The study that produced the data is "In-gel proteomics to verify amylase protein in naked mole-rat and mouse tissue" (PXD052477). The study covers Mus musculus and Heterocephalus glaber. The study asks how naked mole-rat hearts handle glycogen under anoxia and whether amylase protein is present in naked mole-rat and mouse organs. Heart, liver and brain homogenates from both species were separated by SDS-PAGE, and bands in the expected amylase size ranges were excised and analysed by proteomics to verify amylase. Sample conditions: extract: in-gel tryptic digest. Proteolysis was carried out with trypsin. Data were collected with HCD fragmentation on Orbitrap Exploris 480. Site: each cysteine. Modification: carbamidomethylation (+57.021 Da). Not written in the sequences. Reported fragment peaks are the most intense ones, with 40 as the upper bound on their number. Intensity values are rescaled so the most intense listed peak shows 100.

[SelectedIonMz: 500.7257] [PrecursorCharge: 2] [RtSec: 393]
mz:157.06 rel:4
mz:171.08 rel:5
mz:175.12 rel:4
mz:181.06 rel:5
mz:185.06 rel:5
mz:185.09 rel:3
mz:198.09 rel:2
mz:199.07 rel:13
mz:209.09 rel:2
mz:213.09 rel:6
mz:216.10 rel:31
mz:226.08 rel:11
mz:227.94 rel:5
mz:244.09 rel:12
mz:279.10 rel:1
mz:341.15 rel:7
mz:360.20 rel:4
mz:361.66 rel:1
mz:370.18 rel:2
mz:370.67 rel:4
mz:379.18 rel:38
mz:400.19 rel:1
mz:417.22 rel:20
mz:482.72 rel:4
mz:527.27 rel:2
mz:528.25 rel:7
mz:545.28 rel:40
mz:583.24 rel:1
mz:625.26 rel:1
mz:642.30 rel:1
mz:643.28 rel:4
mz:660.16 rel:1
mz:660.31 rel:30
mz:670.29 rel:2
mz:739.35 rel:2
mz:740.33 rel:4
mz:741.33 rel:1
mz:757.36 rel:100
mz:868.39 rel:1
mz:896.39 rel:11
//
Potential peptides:
* NEPDQGGQR	99%
Formula: C38H61N15O17 | Calculated monoisotopic mass: 999.4370 Da | Error: -0.1 ppm | Share of listed intensity explained: 84% | Neutral mass: 999.437 Da | Residues whose order the peaks leave open: N1-E2, G7-Q8
Fragment matches: 175.12: y1; 360.20: y3; 417.22: y4; 545.28: y5; 660.31: y6; 757.36: y7; 379.18: y7(2+); 244.09: b2; 341.15: b3; 400.19: y4-NH3; 528.25: y5-NH3; 642.30: y6-H2O; 643.28: y6-NH3; 739.35: y7-H2O; 740.33: y7-NH3; 370.18: y7-H2O(2+); 370.67: y7-NH3(2+); 868.39: y8-H2O; 226.08: b2-H2O; 216.10: a2; 185.09: internal-PD-CO; 213.09: internal-PD; 583.24: internal-PDQGGQ